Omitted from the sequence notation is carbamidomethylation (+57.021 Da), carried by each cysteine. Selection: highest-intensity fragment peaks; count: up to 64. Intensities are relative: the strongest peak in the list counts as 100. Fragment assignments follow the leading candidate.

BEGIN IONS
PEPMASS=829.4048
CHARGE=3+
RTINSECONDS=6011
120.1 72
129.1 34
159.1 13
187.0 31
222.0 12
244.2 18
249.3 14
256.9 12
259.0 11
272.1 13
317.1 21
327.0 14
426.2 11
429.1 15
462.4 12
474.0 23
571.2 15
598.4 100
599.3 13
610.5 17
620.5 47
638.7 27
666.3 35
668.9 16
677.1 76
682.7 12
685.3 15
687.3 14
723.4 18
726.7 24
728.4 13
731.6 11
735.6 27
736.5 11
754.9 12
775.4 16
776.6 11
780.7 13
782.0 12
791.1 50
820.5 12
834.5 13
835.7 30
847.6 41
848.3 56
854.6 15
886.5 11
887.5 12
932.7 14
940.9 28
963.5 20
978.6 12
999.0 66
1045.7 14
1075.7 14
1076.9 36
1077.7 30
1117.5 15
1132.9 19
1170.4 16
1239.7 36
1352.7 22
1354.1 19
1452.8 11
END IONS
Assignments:
* 598.4 = y5
* 735.6 = y6 +H
* 834.5 = y7 +V
* 1239.7 = y11
* 620.5 = y11²⁺
* 1352.7 = y12 +L
* 677.1 = y12²⁺
* 726.7 = y13²⁺ +V
* 791.1 = y14²⁺ +E
* 847.6 = y15²⁺ +L
* 940.9 = y16²⁺ +W
* 1076.9 = y19²⁺ +GTD
* 1170.4 = y21²⁺ +GE
* 780.7 = y21³⁺
* 782.0 = y14-H2O²⁺
* 775.4 = b7-H2O
* 120.1 = immonium F
* 159.1 = immonium W
* 599.3 = y5 iso1
* 736.5 = y6 iso1
Peptide candidates:
  FGEGTDWLEVLGCGMVHPNVLR (0.99)
PTMs: only the fixed ones
Formula: C110H168N30O32S2
Matched intensity: 45%
From protein: Phenylalanine--tRNA ligase alpha subunit (pheS, A0A2N9AUF0)
Position in protein: 277-298
Precursor neutral mass: 2485.193 Da
Order taken from the database: G2-E3, G4-D6, G12-M15, P18-R22

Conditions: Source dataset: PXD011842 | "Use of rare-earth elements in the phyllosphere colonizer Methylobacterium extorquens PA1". The analysed material came from Methylorubrum extorquens PA1. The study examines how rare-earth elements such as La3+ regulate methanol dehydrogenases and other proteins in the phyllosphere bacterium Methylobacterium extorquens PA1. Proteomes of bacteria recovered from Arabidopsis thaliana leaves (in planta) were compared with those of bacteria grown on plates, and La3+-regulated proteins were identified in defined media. Experimental condition: strain: PA1; material: bacterial cells. Digestion enzyme: trypsin. Run on Orbitrap Fusion, fragmented with HCD. Fragment m/z values are accurate only to about 0.5.